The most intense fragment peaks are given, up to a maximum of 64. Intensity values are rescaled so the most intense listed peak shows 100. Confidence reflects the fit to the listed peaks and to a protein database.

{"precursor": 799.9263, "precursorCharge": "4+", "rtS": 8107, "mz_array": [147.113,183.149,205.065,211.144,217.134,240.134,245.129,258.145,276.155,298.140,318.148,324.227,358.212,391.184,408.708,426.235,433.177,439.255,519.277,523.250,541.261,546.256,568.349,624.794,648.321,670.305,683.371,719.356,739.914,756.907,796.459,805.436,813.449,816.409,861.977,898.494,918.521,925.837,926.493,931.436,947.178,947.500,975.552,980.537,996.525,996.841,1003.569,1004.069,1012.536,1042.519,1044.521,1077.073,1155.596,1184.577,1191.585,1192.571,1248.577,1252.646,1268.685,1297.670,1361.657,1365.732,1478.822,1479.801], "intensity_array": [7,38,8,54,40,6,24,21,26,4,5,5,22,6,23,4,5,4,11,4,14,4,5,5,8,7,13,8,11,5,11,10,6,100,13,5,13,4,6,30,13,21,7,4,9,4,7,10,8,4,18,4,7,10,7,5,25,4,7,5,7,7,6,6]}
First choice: M[Oxidation]LGTKQFLNRDDIGIILINQYIAEM[Oxidation]VR
How sure: possible
Neutral mass: 3195.676 Da
Fragment annotation: b(3) (318.148), y(11)²⁺ (683.371), y(12)²⁺ (739.914), y(13)²⁺ (796.459), y(17)²⁺ (996.525), y(10) (1252.646), y(11) (1365.732), y(12) (1478.822)

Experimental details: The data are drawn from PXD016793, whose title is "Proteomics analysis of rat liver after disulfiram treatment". The material is from Rattus norvegicus. Recorded for this sample: strain: Sprague-Dawley; material: liver; treatment: none (standard diet alone); dose: 0 mg/kg body weight; medium: standard diet; time: 12 weeks. Enzyme used for proteolysis: trypsin. How were the spectra acquired? On Q Exactive, using HCD.